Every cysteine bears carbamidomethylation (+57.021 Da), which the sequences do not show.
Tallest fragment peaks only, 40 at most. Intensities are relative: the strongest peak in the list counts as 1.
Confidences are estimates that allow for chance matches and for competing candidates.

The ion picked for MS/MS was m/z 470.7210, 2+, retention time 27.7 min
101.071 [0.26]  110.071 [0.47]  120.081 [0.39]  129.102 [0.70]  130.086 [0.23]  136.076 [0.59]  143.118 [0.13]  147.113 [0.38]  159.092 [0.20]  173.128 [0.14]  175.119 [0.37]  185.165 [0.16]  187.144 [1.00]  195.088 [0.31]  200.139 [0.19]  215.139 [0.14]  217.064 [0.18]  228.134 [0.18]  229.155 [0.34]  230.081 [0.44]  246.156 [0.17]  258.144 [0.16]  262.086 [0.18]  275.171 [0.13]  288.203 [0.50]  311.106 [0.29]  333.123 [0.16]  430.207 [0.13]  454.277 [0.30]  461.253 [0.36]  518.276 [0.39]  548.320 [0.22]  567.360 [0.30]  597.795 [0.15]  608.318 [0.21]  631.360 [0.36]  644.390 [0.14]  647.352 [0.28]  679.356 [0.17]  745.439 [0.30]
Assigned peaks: y1 (147.113), y2 (275.171), y3 (461.253), y4 (608.318), y5 (679.356), b2 (262.086), b3 (333.123), y1-18 (129.102), y1-17 (130.086), y2-17 (258.144), immonium Q (101.071), immonium F (120.081), immonium W (159.092)
Sequence: M[Oxidation]NAFWQK
Certainty: near certain
Not ruled out: none
Theoretical neutral mass: 939.4273 Da; Explained intensity: 30%; Protein: DUF475 domain-containing protein (C0Q91_23845, A0A2A2UHE9); Location: 57-63; Organism: Streptomyces albidoflavus; Observed mass: 939.427 Da; Order not shown by the fragments: M1-N2

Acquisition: The sample was digested using trypsin. Fragmentation by HCD; spectra measured on Orbitrap Exploris 480.